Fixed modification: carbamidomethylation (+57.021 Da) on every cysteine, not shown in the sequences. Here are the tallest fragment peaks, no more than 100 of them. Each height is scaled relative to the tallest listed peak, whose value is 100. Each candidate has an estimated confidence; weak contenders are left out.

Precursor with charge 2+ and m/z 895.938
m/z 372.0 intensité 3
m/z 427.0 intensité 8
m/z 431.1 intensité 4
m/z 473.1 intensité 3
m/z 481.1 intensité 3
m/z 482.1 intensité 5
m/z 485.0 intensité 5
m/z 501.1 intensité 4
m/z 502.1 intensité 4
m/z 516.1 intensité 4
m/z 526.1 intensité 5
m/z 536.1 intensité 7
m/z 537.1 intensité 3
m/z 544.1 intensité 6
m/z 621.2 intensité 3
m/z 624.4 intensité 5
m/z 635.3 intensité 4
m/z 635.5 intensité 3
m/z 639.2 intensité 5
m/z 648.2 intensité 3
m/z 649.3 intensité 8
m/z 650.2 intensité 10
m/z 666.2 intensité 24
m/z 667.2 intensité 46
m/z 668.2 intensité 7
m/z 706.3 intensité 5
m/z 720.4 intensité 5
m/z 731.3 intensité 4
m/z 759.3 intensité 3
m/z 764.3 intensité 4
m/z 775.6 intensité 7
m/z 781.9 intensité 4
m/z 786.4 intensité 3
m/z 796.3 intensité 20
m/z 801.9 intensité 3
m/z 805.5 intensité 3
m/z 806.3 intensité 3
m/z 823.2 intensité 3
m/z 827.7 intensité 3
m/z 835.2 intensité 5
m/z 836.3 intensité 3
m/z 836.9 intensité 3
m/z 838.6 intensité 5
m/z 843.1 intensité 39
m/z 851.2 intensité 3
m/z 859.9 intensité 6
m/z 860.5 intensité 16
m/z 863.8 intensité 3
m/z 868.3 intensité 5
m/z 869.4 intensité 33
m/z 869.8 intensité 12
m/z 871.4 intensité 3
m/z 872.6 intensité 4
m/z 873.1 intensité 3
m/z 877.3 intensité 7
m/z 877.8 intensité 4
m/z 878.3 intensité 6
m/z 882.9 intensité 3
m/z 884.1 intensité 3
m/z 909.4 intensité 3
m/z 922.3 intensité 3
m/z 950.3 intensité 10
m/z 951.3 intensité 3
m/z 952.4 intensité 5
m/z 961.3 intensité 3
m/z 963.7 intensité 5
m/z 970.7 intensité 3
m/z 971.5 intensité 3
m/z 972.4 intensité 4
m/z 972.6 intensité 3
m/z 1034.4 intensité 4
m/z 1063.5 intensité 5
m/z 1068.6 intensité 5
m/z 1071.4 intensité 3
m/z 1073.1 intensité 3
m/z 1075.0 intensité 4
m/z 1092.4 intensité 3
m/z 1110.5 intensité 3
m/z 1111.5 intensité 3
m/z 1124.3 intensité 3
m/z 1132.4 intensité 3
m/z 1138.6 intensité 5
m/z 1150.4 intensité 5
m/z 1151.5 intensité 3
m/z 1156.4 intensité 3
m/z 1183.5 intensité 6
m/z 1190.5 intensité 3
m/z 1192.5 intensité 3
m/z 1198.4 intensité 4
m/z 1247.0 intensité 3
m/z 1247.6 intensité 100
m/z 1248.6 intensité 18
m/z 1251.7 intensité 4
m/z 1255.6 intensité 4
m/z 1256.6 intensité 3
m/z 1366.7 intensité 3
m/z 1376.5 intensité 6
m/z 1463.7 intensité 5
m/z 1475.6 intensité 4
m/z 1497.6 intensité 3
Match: IDVSEPSIDDAIEIM(+15.99)K [confident, 99%]
PTMs: oxidation on M15
Formula: C76H127N17O30S
Bond coverage: 10 of 15
Order not fixed by the main ion series: I1-S4, E13-I14, M15-K16
Fragment assignments:
536.1 → y4
649.3 → y5
720.4 → y6
835.2 → y7
950.3 → y8
1063.5 → y9
1150.4 → y10
1247.6 → y11
1376.5 → y12
544.1 → b5
1071.4 → b10
1255.6 → b12
1497.6 → b14
526.1 → b5-H2O
1124.3 → b11-H2O
516.1 → a5
537.1 → y4 13C
836.3 → y7 13C
951.3 → y8 13C
1151.5 → y10 13C
1248.6 → y11 13C
1256.6 → b12 13C

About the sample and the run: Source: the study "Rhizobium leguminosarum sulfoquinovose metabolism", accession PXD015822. The sample comes from Rhizobium cf. leguminosarum. The sample: material: whole cell lysate; treatment: sulfoquinovose. Proteolytic enzyme: trypsin. Tandem mass spectra were obtained on LTQ Orbitrap Elite by means of CID fragmentation. Expect fragment mass errors of up to 0.5 m/z.